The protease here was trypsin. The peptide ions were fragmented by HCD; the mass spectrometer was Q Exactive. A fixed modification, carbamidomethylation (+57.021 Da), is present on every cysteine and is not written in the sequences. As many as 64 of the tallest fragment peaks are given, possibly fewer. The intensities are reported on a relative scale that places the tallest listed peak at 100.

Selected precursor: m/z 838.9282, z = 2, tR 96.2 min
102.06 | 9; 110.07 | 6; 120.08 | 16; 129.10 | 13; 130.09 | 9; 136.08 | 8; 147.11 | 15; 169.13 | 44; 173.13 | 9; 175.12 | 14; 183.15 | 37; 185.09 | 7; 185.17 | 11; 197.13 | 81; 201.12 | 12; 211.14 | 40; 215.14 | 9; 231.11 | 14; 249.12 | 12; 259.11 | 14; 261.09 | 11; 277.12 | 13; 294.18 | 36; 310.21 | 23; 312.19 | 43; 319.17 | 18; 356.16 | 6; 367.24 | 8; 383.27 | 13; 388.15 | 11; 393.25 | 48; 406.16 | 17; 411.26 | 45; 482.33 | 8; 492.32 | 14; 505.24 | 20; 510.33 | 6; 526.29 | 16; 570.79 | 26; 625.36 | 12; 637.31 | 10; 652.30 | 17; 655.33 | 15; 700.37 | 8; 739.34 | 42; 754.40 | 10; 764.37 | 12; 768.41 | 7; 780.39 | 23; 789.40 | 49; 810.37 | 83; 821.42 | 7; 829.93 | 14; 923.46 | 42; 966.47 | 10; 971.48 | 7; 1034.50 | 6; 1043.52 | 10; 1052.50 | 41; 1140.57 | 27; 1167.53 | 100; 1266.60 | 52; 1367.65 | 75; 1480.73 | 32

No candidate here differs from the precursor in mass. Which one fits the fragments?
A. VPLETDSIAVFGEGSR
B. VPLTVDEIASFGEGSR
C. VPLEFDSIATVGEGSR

It is B, VPLTVDEIASFGEGSR. Matched b and y ions stand at 10 for A, 19 for B and 8 for C.

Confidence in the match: 99%
Interpreted peaks: 102.06 is Imm-E | 120.08 is Imm-F | 169.13 is a2 | 173.13 is internal TV-CO | 175.12 is y1 | 183.15 is internal PL-CO | 197.13 is b2 | 201.12 is internal TV | 211.14 is internal PL | 215.14 is internal LT | 294.18 is internal PLT-H2O | 310.21 is b3 | 312.19 is internal PLT | 319.17 is y3 | 383.27 is a4 | 393.25 is b4-H2O | 411.26 is b4 | 482.33 is a5 | 492.32 is b5-H2O | 505.24 is y5 | 510.33 is b5 | 526.29 is internal PLTVD | 625.36 is b6 | 652.30 is y6 | 655.33 is internal PLTVDE | 739.34 is y7 | 754.40 is b7 | 780.39 is y15-H2O(2+) | 789.40 is y15(2+) | 810.37 is y8 | 829.93 is parent-H2O(2+) | 923.46 is y9 | 1052.50 is y10 | 1167.53 is y11 | 1266.60 is y12 | 1367.65 is y13 | 1480.73 is y14